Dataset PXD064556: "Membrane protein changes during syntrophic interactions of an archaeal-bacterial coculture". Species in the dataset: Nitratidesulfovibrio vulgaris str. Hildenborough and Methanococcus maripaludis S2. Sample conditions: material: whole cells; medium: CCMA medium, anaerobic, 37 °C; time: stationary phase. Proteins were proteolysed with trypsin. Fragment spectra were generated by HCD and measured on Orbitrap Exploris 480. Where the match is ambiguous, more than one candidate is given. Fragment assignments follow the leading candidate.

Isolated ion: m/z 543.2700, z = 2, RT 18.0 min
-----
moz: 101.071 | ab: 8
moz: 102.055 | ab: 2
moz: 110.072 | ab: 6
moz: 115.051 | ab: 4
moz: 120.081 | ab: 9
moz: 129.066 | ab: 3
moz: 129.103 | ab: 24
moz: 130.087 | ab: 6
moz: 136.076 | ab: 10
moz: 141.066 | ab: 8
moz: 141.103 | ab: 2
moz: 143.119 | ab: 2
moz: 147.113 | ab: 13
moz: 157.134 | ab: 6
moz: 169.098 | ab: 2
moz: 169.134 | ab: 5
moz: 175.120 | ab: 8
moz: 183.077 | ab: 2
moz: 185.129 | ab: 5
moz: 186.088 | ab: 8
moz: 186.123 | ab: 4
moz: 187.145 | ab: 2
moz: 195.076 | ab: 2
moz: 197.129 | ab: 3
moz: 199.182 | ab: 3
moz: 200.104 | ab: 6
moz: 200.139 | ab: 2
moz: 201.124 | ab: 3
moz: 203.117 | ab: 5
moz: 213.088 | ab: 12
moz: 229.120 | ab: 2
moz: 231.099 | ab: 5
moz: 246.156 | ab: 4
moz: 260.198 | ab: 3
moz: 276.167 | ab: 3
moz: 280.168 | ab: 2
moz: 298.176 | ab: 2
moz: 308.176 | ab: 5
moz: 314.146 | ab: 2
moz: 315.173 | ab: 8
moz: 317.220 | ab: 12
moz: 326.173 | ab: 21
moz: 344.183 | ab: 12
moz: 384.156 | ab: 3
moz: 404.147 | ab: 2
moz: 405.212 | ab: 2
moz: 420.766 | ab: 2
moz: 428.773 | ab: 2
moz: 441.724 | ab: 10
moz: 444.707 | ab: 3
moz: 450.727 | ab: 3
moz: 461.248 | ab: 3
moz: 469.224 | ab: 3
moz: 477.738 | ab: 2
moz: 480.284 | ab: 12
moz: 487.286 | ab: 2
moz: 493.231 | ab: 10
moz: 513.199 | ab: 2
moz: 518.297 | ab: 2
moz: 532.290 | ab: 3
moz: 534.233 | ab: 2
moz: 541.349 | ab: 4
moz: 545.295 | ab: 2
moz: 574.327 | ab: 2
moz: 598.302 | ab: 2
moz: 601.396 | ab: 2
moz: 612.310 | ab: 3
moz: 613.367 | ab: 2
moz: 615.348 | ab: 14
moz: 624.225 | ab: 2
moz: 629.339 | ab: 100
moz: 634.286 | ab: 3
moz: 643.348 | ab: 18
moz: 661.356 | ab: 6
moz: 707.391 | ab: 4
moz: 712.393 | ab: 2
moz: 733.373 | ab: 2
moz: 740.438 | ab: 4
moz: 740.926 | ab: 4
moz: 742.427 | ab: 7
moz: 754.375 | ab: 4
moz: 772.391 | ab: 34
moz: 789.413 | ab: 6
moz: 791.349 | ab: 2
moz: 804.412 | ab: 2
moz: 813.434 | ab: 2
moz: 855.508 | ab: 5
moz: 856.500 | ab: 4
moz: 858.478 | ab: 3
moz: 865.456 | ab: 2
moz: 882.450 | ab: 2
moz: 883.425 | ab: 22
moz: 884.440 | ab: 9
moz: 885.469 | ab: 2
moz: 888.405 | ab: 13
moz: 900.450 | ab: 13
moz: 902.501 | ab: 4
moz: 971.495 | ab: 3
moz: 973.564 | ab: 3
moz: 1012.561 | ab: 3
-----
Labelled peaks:
imm Q: 101.071
imm E: 102.055
b2: 115.051
y1-H2O: 129.103
y1-NH3: 130.087
imm Y: 136.076
y1: 147.113
b3: 186.088
y2: 260.198
b4: 314.146
y3: 317.220
internal-YYG: 384.156
y7-H2O²⁺: 441.724
y7²⁺: 450.727
y8-NH3²⁺: 477.738
y4: 480.284
internal-EYYG: 513.199
y5: 643.348
y6-H2O: 754.375
y6: 772.391
y7-NH3: 883.425
y7: 900.450
y8: 971.495
Peptide matches:
1. GGAQEYYGIK - very strong, 99%
Modifications: none
Theoretical neutral mass: 1084.5189 Da
Backbone bonds with an ion: 8 of 9
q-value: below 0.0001
Measured neutral mass: 1084.525 Da
Order not shown by the fragments: none
Probably co-isolated: ETLIPATANR/2 at m/z 543.30, with y1 175.120, b2 231.099, b3 344.183, y4 461.248, y5 532.290, y6 629.339, y7 742.427, y8 855.508